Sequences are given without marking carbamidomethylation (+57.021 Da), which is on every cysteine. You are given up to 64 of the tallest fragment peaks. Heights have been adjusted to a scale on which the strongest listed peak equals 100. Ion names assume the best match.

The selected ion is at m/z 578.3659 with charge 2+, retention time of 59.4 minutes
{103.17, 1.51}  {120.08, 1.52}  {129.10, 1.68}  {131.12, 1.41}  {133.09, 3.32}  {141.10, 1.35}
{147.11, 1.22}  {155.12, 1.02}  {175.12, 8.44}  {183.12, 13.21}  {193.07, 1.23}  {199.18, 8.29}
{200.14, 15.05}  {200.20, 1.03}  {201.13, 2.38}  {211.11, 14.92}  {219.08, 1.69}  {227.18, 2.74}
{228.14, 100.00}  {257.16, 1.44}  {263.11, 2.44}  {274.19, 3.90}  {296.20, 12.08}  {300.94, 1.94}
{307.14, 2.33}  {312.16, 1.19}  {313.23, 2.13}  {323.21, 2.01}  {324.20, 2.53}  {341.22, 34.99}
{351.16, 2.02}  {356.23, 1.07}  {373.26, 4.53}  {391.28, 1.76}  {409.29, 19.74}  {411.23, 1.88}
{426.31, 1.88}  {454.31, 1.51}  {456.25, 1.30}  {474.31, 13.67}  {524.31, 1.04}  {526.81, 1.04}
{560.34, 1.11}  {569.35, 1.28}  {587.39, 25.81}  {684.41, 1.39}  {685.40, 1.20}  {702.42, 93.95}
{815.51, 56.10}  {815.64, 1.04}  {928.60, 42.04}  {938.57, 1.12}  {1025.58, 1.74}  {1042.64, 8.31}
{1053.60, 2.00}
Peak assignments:
* 175.12 = y1
* 274.19 = y2
* 373.26 = y3
* 474.31 = y4
* 587.39 = y5
* 702.42 = y6
* 815.51 = y7
* 928.60 = y8
* 1042.64 = y9
* 228.14 = b2
* 341.22 = b3
* 454.31 = b4
* 257.16 = y2-NH3
* 356.23 = y3-NH3
* 684.41 = y6-H2O
* 685.40 = y6-NH3
* 211.11 = b2-NH3
* 323.21 = b3-H2O
* 324.20 = b3-NH3
* 200.14 = a2
* 313.23 = a3
* 183.12 = int. TV-H2O
* 199.18 = int. LI-CO
* 201.13 = int. TV
* 227.18 = int. LI
* 456.25 = int. NLID
Interpretation: LNLIDLTVVR
Estimated probability: 99%
PTMs: none | Elemental formula: C52H94N14O15 | Calculated mass: 1154.7023 Da | Mass error: +12.9 ppm | Bond coverage: 9 of 9 | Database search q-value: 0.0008 | Source protein: Pyridoxal 5'-phosphate synthase subunit PdxT (pdxT, A0AAW8RBC9) | Protein positions: 99-108 | Organism: Carnobacterium divergens | Observed mass: 1154.717 Da

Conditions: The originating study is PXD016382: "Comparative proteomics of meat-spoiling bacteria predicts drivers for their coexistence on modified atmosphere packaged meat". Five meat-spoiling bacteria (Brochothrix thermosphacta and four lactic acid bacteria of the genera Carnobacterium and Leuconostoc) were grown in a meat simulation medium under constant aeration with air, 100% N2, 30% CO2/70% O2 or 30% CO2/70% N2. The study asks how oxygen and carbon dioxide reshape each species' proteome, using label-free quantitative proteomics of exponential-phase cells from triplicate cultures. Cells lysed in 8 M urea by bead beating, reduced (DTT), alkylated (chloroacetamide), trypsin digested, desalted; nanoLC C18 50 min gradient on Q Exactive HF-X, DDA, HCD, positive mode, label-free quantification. Cleaved with trypsin. Note that the data were acquired on Q Exactive HF-X with HCD fragmentation.